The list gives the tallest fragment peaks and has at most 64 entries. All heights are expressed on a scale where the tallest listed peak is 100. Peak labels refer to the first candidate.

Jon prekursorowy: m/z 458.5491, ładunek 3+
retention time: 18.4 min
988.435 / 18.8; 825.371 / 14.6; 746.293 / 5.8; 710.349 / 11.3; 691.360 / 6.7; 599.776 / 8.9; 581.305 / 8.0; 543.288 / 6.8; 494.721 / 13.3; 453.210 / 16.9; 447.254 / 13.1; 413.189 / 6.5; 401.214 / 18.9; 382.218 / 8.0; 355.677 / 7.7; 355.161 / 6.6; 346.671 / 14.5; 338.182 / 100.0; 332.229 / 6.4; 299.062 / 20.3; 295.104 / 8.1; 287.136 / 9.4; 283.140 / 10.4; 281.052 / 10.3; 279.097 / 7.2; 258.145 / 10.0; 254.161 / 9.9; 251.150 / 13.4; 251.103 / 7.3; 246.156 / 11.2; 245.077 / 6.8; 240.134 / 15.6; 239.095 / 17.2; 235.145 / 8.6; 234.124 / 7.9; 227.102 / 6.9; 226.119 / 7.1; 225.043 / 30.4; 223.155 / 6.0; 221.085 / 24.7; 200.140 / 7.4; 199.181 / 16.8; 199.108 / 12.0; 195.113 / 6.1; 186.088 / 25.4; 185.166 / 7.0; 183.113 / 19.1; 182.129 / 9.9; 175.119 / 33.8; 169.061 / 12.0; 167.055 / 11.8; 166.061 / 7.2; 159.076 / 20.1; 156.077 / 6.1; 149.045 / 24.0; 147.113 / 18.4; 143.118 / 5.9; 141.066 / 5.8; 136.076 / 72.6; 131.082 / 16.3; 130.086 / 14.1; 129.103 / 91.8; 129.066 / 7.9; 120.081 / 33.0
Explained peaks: 131.08 a2; 136.08 imm. Y; 141.07 b2-H2O; 159.08 b2; 175.12 y1; 287.14 b3; 338.18 y2; 346.67 y5-H2O++; 355.68 y5++; 413.19 y6++; 453.21 y3; 494.72 y7++; 581.31 y4; 599.78 y9-NH3++; 710.35 y5; 825.37 y6; 988.44 y7
Plausible peptides:
1. TGQVYDEKDYR, probability 0.99
Elemental formula: C59H88N16O22
Calculated mass: 1372.6259 Da
Intensity explained: 37%
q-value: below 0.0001
Protein: NADH dehydrogenase [ubiquinone] iron-sulfur protein 6, mitochondrial (Ndufs6, P52503)
Protein positions: 34-44
Neutral mass: 1372.625 Da

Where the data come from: The biological source of the sample is Mus musculus. The sample: material: kidney mitochondrial membranes; genotype: Ndufs4 knockout (-/-); health: Leigh syndrome model; time: age 4-5 weeks. The sample was digested using trypsin. Peptides were fragmented with HCD and the spectra were recorded on Q Exactive HF.